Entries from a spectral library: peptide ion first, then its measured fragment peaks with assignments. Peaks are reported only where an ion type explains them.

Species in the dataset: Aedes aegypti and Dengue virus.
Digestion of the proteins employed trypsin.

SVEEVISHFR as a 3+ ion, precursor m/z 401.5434
84.045 = 71 imm(E-H2O)
86.097 = 332 imm(L/I)
102.055 = 70 imm(E)
110.071 = 34 imm(H)
120.081 = 38 imm(F)
159.112 = 1000 a2
175.118 = 108 y1
183.112 = 35 int IS-H2O
187.107 = 118 b2
201.123 = 175 int IS
225.097 = 45 int SH
229.117 = 54 int VE
230.126 = 38 y3(2+)
231.097 = 129 int EE-CO
241.081 = 80 int EE-H2O
259.092 = 181 int EE
273.642 = 46 y4(2+)
322.186 = 84 y2
330.184 = 44 y5(2+)
340.149 = 44 int VEE-H2O
358.160 = 35 int VEE
459.245 = 99 y3
499.756 = 34 y8-H2O(2+)
529.252 = 35 y4-NH3
546.276 = 494 y4
659.360 = 314 y5
758.427 = 142 y6
887.471 = 33 y7
Probability: 99%

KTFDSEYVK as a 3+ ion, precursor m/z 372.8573
84.045 = 319 imm(E-H2O)
84.081 = 1000 imm(K-NH3)
88.039 = 228 imm(D)
102.055 = 384 imm(E)
120.080 = 264 imm(F)
129.102 = 624 y1-H2O
130.086 = 375 y1-NH3
136.075 = 514 imm(Y)
147.112 = 623 y1
189.086 = 48 int SE-CO
199.070 = 47 int SE-H2O
217.080 = 61 int SE
228.169 = 42 y2-H2O
230.148 = 60 b2
235.143 = 234 int YV-CO
246.180 = 264 y2
263.137 = 53 int YV
377.216 = 81 b3
380.143 = 45 int SEY
409.243 = 281 y3
474.233 = 42 b4-H2O
492.243 = 153 b4
520.275 = 147 y4-H2O
538.284 = 70 y4
561.265 = 99 b5-H2O
579.275 = 49 b5
625.316 = 43 y5
Probability: 99%

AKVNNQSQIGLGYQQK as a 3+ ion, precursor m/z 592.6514
129.102 = 601 y1-H2O
136.075 = 178 imm(Y)
143.118 = 182 int IG-CO
147.112 = 101 y1
171.112 = 93 int IG
193.097 = 112 int GY-CO
200.139 = 158 b2
216.097 = 128 int QS
221.091 = 82 int GY
257.124 = 84 int QQ
257.160 = 130 y2-H2O
258.144 = 197 y2-NH3
275.171 = 171 y2
349.149 = 96 int GYQ
362.689 = 83 b7-H2O(2+)
385.218 = 148 y3-H2O
386.201 = 237 y3-NH3
403.229 = 122 y3
566.292 = 188 y4
623.313 = 888 y5
638.326 = 88 b6-NH3
655.354 = 131 b6
724.371 = 94 b7-H2O
725.363 = 88 b7-NH3
736.397 = 234 y6
742.383 = 109 b7
793.418 = 1000 y7
853.416 = 157 b8-NH3
870.439 = 364 b8
906.502 = 263 y8
1040.545 = 82 b10
Probability: 99%